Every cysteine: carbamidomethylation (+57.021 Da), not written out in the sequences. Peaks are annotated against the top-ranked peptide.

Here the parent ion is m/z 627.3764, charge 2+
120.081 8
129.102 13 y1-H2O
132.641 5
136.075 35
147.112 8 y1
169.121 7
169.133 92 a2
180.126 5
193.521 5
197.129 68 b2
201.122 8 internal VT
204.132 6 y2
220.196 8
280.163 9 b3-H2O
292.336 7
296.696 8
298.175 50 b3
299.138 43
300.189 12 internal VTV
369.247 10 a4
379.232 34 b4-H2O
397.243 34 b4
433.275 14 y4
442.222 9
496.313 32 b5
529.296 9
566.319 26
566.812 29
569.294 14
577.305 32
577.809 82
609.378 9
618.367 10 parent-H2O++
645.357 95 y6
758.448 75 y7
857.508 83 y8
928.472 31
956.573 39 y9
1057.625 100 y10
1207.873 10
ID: PVTVVLPDTKGK, high, 99%
PTMs: none; Precursor error: -0.7 ppm; Bonds covered: 8 of 11; Measured neutral mass: 1252.738 Da

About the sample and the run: The sample was prepared from Homo sapiens. MS/MS fragmentation: HCD.